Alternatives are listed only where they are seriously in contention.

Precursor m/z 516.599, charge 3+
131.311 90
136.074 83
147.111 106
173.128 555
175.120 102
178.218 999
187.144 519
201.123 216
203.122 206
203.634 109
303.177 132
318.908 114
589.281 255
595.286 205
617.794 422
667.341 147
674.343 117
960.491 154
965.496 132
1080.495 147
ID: SLIGPDQK[GG]EYQR (confidence 99%)
PTMs: a diglycine remnant of ubiquitin on K8
Protein: Dedicator of cytokinesis protein 7 (DOCK7, Q96N67)
Organism: Homo sapiens
Neutral mass: 1546.775 Da
Identified fragments:
- a2, 173.128
- y9++, 617.794
- y8++, 589.281
- b2, 201.123
- y4, 595.286
- y7, 1080.495
- y6, 965.496
- y2, 303.177
- y10++, 674.343
- y1, 175.120
- immonium Y, 136.074

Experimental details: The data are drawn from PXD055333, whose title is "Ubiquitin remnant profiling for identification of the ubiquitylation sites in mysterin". Species of origin: Homo sapiens. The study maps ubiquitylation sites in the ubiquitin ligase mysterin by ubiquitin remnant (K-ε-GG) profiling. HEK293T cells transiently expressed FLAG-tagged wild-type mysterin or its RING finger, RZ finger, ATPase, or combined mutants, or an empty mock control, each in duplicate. Sample conditions: strain: HEK293T; material: cells; extract: K-ε-GG ubiquitin remnant peptide enrichment. enzyme=trypsin. The spectra come from Orbitrap Fusion Lumos, and fragmentation was by HCD.